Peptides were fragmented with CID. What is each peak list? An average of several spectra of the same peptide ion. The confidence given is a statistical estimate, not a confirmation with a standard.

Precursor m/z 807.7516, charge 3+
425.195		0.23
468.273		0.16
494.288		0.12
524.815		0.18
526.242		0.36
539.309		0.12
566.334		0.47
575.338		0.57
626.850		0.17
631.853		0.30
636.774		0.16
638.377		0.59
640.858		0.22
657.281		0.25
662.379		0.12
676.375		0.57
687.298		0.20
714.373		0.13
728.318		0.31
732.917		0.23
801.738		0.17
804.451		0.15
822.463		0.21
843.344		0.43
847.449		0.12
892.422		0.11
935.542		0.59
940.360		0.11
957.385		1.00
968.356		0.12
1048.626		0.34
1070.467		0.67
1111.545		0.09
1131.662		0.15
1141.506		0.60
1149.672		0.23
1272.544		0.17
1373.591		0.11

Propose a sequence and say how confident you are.
AKPELVPSLLTMALNDAMTYDK
Estimated confidence: secure, 99%

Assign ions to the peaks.
425.20 is y3, 468.27 is b9++, 524.82 is b10++, 526.24 is y4, 539.31 is b5, 566.33 is b11-H2O++, 575.34 is b11++, 631.85 is b12-H2O++, 636.77 is y11++, 638.38 is b6, 640.86 is b12++, 657.28 is y5, 676.38 is b13++, 687.30 is y12++, 728.32 is y6, 732.92 is b14++, 801.74 is p-H2O+++, 804.45 is b8-H2O, 822.46 is b8, 843.34 is y7, 847.45 is b16++, 892.42 is y16++, 935.54 is b9, 940.36 is y8-NH3, 957.39 is y8, 1048.63 is b10, 1070.47 is y9, 1111.55 is y20++, 1131.66 is b11-H2O, 1141.51 is y10, 1149.67 is b11, 1272.54 is y11, 1373.59 is y12

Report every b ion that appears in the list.
b5, b6, b8, b9, b10, b11, b12, b13, b14 and b16.